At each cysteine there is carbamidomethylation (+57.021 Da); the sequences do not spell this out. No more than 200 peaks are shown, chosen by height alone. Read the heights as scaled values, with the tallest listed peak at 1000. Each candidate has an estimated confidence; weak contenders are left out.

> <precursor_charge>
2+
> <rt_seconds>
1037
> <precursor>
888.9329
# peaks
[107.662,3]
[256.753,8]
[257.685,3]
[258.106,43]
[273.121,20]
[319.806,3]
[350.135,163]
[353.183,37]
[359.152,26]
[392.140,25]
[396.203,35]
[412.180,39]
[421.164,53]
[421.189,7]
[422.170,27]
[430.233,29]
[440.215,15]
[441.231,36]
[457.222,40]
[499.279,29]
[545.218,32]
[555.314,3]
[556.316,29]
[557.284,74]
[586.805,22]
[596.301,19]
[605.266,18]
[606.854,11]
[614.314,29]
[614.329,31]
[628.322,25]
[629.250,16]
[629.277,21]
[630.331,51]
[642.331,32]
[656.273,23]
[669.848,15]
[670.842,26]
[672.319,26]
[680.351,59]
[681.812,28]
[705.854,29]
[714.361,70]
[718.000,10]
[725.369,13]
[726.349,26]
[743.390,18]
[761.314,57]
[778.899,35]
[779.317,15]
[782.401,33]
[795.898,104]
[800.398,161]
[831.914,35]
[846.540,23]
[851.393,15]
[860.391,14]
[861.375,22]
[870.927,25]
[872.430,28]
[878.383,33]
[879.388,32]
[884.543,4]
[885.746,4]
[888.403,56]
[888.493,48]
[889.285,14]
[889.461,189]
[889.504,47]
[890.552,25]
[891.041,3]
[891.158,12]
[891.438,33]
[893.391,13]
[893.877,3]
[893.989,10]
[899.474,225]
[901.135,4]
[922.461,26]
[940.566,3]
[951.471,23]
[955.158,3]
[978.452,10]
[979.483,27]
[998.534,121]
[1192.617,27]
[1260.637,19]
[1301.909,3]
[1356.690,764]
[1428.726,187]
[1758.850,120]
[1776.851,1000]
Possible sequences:
  DAYAPSSSVVGTSVGSHR (0.99)
Monoisotopic mass: 1775.8438 Da
Mass error: +4.2 ppm
Explained intensity: 62%
Bond coverage: 10 of 17
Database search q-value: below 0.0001
Protein: RNA-binding protein 15 (Rbm15, Q0VBL3)
Taxon: Mus musculus
Neutral mass: 1775.851 Da
Order not shown by the fragments: D1-A2, S13-R18
Identified fragments: 1776.851 prec, 1356.690 y14, 899.474 y9, 350.135 b3, 800.398 y8, 998.534 y10, 795.898 y16^2, 714.361 y15^2, 761.314 b8-H2O, 421.164 b4, 630.331 y13^2, 441.231 y9-H2O^2, 782.401 y8-H2O, 878.383 b9, 879.388 b9 13C, 642.331 y6, 705.854 y15-NH3^2, 422.170 b4 13C, 726.349 y7-NH3, 586.805 y12^2, 605.266 b6, 743.390 y7, 779.317 b8, 669.848 y14-H2O^2, 860.391 b9-H2O, 725.369 y7-H2O

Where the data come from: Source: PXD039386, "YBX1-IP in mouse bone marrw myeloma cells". The sample originates from Mus musculus. Conditions of this sample: material: bone marrow myeloma cells; treatment: immunoprecipitation with anti-YBX1 antibody; extract: YBX1 immunoprecipitate, in-gel trypsin digest. Digest: trypsin. Spectra from Q Exactive HF, fragmentation method CID.